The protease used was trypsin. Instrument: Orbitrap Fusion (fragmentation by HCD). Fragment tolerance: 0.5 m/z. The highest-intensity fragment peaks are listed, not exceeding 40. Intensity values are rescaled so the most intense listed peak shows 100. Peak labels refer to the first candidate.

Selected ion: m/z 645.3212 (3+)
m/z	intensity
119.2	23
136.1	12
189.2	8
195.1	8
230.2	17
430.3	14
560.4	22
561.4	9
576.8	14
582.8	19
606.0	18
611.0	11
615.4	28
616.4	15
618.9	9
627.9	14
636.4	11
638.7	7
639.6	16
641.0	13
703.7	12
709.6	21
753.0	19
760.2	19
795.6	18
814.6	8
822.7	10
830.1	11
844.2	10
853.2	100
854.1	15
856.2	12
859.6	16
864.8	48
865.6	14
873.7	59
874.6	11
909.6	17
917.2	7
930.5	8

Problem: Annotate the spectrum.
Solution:
  189.2 y2 +IG
  430.3 y5 +PGS
  822.7 y8 +HRV
  909.6 y9 +S
  641.0 y13 2+
  709.6 y14 2+ +H
  760.2 y15 2+ +T
  795.6 y16 2+ +A
  853.2 y17 2+ +D
  917.2 y18 2+ +Q
  230.2 b2 +TQ
  703.7 b13 2+
  753.0 b14 2+ +V
  830.1 b16 2+ +PG
  873.7 b17 2+ +S
  844.2 y17-H2O 2+
  864.8 b17-H2O 2+
  639.6 parent-H2O 3+

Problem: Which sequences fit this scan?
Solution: TQDATHGNSLSHRVPGSIG, 99%